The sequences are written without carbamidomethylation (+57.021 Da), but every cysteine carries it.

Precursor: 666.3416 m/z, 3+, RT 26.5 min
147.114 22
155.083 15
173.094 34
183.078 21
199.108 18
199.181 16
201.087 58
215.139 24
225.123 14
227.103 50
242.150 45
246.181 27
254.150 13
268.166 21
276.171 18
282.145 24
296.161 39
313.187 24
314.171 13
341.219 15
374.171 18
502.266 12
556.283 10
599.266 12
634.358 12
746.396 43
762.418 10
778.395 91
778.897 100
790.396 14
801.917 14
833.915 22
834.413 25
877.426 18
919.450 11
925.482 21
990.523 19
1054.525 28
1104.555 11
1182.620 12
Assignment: EALQPEFKEYQM[Oxidation]QIVK
Probability: 99%
Close rivals: none close
Chemical formula: C90H141N21O28S
Monoisotopic mass: 1995.9976 Da
Precursor mass error: +2.7 ppm
Bond coverage: 10 of 15
Measured neutral mass: 1996.003 Da
Order not shown by the fragments: E1-A2, P5-F7, M12-I14
Peak annotations:
147.114 22 y1
155.083 15 ?
173.094 34 a2
183.078 21 b2-H2O
199.108 18 PE-CO internal
199.181 16 ?
201.087 58 b2
215.139 24 ?
225.123 14 ?
227.103 50 PE internal
242.150 45 LQ internal
246.181 27 y2
254.150 13 ?
268.166 21 ?
276.171 18 FK internal
282.145 24 ?
296.161 39 b3-H2O
313.187 24 ALQ internal
314.171 13 b3
341.219 15 QIV internal
374.171 18 PEF internal
502.266 12 PEFK internal
556.283 10 ?
599.266 12 ?
634.358 12 y5
746.396 43 y12-CH4SO++
762.418 10 y6
778.395 91 y12++
778.897 100 y12++ M+1
790.396 14 ?
801.917 14 ?
833.915 22 y13-NH3++
834.413 25 y13-NH3++ M+1
877.426 18 ?
919.450 11 ?
925.482 21 y7
990.523 19 y8-CH4SO
1054.525 28 y8
1104.555 11 ?
1182.620 12 y9

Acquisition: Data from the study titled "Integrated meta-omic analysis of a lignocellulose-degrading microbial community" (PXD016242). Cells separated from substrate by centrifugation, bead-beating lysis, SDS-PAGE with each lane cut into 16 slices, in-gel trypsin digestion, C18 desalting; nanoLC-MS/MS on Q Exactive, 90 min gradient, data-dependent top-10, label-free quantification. The sample: organism: SEM1b microbial consortium (Ruminiclostridium thermocellum, Coprothermobacter proteolyticus, Methanothermobacter thermautotrophicus and others); material: cells from culture; medium: spruce cellulose medium; time: 38 h. Digested with trypsin. Fragmentation: HCD; instrument: Q Exactive.